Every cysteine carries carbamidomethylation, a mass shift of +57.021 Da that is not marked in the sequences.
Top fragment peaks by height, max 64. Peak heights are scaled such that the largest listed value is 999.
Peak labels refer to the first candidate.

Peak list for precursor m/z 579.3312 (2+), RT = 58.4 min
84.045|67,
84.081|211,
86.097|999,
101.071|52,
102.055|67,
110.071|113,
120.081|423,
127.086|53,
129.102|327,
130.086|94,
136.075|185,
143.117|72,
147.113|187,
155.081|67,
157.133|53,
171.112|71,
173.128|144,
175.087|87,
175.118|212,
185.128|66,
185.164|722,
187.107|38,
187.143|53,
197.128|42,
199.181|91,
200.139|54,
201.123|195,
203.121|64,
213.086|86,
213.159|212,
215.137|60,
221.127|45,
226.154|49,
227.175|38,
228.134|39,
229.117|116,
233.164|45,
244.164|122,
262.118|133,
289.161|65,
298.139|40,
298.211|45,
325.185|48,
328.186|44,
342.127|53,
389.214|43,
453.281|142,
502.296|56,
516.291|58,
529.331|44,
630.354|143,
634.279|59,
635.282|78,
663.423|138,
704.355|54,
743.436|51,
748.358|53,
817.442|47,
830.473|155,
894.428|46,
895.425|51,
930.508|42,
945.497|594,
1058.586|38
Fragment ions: y1 +R (175.118) | y3 +VD (389.214) | y4 +L (502.296) | y5 +Q (630.354) | y6 +L (743.436) | y7 +S (830.473) | y8 +D (945.497) | y9 +I (1058.586) | b2 +VI (213.159) | b3 +D (328.186) | a2 (185.164) | internal-SL-CO (173.128) | internal-SL (201.123) | internal-ID (229.117) | imm Q-NH3 (84.045) | imm L/I (86.097) | imm Q (101.071)
Possible peptides:
* VIDSLQLVDR (prob. 99%)
Mods: none
Monoisotopic mass: 1156.6452 Da
Explained intensity: 48%
Bonds covered: 8 of 9
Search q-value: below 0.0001
Organism: Nasonia vitripennis
Measured neutral mass: 1156.648 Da
Stretches of unproven order: V8-D9

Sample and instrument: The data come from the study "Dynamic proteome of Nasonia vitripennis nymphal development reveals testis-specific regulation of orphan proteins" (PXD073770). Sample organism: Nasonia vitripennis. The digest was prepared with trypsin. Run on Q Exactive HF.